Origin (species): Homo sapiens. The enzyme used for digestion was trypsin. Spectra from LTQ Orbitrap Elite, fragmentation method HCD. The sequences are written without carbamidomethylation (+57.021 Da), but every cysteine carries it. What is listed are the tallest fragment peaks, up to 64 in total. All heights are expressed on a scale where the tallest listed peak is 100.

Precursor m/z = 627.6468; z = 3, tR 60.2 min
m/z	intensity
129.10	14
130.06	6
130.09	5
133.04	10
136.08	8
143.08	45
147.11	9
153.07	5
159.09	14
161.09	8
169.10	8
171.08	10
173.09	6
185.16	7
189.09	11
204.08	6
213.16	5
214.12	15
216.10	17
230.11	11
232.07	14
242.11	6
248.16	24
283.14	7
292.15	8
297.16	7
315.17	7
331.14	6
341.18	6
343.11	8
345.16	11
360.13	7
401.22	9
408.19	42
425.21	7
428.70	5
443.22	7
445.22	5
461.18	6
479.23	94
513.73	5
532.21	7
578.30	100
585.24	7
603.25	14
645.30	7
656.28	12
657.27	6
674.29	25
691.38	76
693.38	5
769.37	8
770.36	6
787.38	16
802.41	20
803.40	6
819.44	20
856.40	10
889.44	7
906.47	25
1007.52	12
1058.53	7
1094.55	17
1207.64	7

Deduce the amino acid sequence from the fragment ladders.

The 3+ precursor at m/z 627.6468 corresponds to a neutral mass of 1879.919 Da.

The y-ion series, read from the C-terminus, with a start of 19.018 (water plus a proton):
y1 147.11: +128.09 = K
y2 248.16: +101.05 = T
y3 408.19: +160.03 = C(+57.02)
y4 479.23: +71.04 = A
y5 578.30: +99.07 = V
y6 691.38: +113.08 = L/I
y7 819.44: +128.06 = Q
y8 906.47: +87.03 = S
y9 1007.52: +101.05 = T
y10 1094.55: +87.03 = S
y11 1207.64: +113.09 = L/I
Whole peptide (MH+) minus the last y ion: 673.29 = a stretch of undetermined residues

b ladder, read from the N-terminal end, beginning with a proton (1.007):
b2 143.08: +142.07 = possibly A + A
b3 214.12: +71.04 = A
b4 315.17: +101.05 = T
b5 443.22: +128.05 = Q
b6 603.25: +160.03 = C(+57.02)
b7 674.29: +71.04 = A
b8 787.38: +113.09 = L/I

Combined: [142.07]ATQCALSTSQLVACTK. These steps give only the mass of each gap. L = Leu or Ile.

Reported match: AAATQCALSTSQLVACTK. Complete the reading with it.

Gap 142.07 -> AA (142.074)
The peptide's calculated mass is 1879.913 Da.

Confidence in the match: 99%
Fragment matches:
- y1-H2O, 129.10
- y1-NH3, 130.09
- imm(C(cam)), 133.04
- b2, 143.08
- y1, 147.11
- internal ST-CO, 161.09
- internal ST-H2O, 171.08
- internal AT, 173.09
- internal LV-CO, 185.16
- internal ST, 189.09
- internal CA-CO, 204.08
- internal LV, 213.16
- b3, 214.12
- internal SQ, 216.10
- internal TQ, 230.11
- internal CA, 232.07
- y2, 248.16
- b4-H2O, 297.16
- b4, 315.17
- internal VAC, 331.14
- internal CAL, 345.16
- internal QCA, 360.13
- y7-H2O++, 401.22
- y3, 408.19
- b5-H2O, 425.21
- b5, 443.22
- y8-NH3++, 445.22
- internal ATQC, 461.18
- y4, 479.23
- y5, 578.30
- b6-H2O, 585.24
- b6, 603.25
- b7-H2O, 656.28
- b7, 674.29
- y6, 691.38
- b8-H2O, 769.37
- b8-NH3, 770.36
- b8, 787.38
- y7-NH3, 802.41
- y7, 819.44
- b9-H2O, 856.40
- y8-NH3, 889.44
- y8, 906.47
- y9, 1007.52
- y10, 1094.55
- y11, 1207.64